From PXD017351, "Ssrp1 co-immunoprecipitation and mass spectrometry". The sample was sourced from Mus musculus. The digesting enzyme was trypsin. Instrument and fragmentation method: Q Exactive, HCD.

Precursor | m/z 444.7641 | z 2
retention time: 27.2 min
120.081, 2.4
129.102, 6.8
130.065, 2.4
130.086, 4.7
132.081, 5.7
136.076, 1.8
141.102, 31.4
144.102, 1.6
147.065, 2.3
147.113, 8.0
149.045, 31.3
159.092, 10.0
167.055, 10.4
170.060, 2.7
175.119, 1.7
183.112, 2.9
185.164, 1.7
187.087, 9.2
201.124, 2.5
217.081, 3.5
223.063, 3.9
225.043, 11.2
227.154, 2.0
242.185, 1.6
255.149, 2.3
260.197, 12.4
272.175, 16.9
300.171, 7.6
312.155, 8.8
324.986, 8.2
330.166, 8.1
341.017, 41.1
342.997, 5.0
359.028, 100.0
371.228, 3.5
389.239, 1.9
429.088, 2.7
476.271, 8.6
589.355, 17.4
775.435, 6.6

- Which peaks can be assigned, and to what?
  147.113 is y1 +K | 260.197 is y2 +L | 389.239 is y3 +E | 476.271 is y4 +S | 589.355 is y5 +L | 775.435 is y6 +W | 300.171 is b2 +LW | 129.102 is y1-H2O | 130.086 is y1-NH3 | 242.185 is y2-H2O | 371.228 is y3-H2O | 272.175 is a2 | 312.155 is int LSE-H2O | 330.166 is int LSE | 159.092 is immonium W

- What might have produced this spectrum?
    LWLSELK [99%]

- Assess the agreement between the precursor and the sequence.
  Using the theoretical m/z of 444.7631, one obtains an error of +2.2 ppm.

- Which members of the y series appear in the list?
  y1, y2, y3, y4, y5 and y6.

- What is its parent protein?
  NEDD4-binding protein 3 (N4bp3, Q8C7U1), residues 285 to 291.